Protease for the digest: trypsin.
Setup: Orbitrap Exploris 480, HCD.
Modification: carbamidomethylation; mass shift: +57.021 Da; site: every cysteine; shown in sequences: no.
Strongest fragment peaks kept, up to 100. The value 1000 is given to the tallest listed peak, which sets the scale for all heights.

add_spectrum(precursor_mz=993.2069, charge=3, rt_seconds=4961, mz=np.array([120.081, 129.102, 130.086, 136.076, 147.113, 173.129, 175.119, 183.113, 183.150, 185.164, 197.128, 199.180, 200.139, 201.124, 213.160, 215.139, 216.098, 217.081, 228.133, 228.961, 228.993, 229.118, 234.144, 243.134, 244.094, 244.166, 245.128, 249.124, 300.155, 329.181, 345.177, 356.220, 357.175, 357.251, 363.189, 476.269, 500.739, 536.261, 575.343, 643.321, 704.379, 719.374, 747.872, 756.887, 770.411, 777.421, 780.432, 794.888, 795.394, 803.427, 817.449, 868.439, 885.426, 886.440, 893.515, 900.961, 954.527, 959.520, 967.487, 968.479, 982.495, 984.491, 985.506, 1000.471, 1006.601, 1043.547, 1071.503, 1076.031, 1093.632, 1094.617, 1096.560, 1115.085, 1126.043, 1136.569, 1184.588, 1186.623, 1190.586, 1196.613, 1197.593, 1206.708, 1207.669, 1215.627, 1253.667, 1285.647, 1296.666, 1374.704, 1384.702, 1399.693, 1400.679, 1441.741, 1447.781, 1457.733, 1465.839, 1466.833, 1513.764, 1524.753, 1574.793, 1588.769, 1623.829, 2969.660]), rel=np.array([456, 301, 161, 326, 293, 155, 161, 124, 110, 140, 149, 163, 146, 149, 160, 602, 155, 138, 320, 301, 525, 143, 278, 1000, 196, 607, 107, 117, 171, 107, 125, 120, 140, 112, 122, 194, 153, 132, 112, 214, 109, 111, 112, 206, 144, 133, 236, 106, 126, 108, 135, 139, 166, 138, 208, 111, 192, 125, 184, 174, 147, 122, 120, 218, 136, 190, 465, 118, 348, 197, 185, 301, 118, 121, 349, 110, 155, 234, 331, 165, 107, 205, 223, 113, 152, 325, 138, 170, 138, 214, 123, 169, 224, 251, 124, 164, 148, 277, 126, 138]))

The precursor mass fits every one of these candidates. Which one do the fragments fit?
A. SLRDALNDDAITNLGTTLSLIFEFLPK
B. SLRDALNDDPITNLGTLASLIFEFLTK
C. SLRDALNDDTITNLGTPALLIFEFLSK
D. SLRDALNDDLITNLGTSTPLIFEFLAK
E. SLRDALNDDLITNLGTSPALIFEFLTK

(A)
Looking at matched b and y ions, we get 23 for A, 8 for B, 8 for C, 8 for D and 9 for E.

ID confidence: 0.90
Matched peaks:
* 147.11 = y1
* 244.17 = y2
* 357.25 = y3
* 780.43 = y6
* 893.52 = y7
* 1006.60 = y8
* 1093.63 = y9
* 1206.71 = y10
* 1465.84 = y13
* 1253.67 = y23^2
* 201.12 = b2
* 770.41 = b7
* 885.43 = b8
* 1000.47 = b9
* 500.74 = b9^2
* 1071.50 = b10
* 536.26 = b10^2
* 1184.59 = b11
* 1285.65 = b12
* 643.32 = b12^2
* 1399.69 = b13
* 756.89 = b14^2
* 886.44 = b17^2
* 129.10 = y1-18
* 130.09 = y1-17
* 183.11 = b2-18
* 747.87 = b14-18^2
* 173.13 = a2
* 300.16 = internal DAL
* 329.18 = internal ITN
* 120.08 = immonium F
* 1466.83 = y13 M+1